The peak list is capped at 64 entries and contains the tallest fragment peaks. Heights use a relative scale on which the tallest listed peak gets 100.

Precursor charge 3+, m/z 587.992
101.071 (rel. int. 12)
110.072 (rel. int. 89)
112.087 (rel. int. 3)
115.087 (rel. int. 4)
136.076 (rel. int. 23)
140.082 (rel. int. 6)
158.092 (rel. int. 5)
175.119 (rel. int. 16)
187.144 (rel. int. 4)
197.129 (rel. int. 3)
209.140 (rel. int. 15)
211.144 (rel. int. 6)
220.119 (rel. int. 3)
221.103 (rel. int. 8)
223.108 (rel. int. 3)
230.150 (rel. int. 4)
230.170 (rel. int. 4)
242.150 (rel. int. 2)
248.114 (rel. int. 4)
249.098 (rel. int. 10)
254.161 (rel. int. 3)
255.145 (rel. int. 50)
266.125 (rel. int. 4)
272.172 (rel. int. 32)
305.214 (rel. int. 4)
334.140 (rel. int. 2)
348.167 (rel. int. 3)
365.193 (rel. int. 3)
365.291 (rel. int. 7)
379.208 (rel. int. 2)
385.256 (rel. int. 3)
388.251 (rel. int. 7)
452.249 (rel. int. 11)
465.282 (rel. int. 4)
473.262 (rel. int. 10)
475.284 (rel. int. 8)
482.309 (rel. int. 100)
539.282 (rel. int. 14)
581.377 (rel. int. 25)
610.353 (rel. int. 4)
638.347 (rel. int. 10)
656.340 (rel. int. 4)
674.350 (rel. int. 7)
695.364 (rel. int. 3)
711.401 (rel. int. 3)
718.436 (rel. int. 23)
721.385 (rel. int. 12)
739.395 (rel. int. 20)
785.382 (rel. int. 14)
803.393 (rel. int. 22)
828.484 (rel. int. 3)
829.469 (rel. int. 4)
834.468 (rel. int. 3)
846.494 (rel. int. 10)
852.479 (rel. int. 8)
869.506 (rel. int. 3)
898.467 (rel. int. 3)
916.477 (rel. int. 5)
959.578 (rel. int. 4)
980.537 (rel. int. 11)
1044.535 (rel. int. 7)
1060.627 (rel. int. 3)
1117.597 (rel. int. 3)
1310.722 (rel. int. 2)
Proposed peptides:
- (tmtpro)-M(ox)SYTLQHVPIPR (very strong)
Modified residues: a TMTpro tag on the N-terminus and oxidation on M1
Elemental formula: C73[13C]7H129N19[15N]2O21S
Monoisotopic mass: 1760.9568 Da
Cleavages seen: 11 of 11
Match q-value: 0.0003
Order taken from the database: none
Fragment ions:
482.309 y4
110.072 imm. H
255.145 y2-NH3
272.172 y2
581.377 y5
136.076 imm. Y
718.436 y6
803.393 b4
739.395 b4-CH4SO
175.119 y1
785.382 b4-H2O
539.282 b2
101.071 imm. Q
980.537 b6-CH4SO
452.249 b1
846.494 y7
638.347 b3-CH4SO
852.479 b5-CH4SO
475.284 b2-CH4SO
674.350 a3
1044.535 b6
211.144 PI internal
916.477 b5
158.092 y1-NH3
305.214 whole tag
829.469 y7-NH3
959.578 y8
465.282 y4-NH3
266.125 QH internal
1060.627 y9
365.193 QHV internal
197.129 VP internal
385.256 y3
898.467 b5-H2O
1117.597 b7-CH4SO
112.087 imm. R-NH3
254.161 y2-H2O
242.150 LQ internal
379.208 LQH internal
1310.722 y11

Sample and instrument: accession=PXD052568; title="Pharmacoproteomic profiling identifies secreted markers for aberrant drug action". The sample comes from Homo sapiens. Sample conditions: strain: HepaRG. The digest was prepared with trypsin.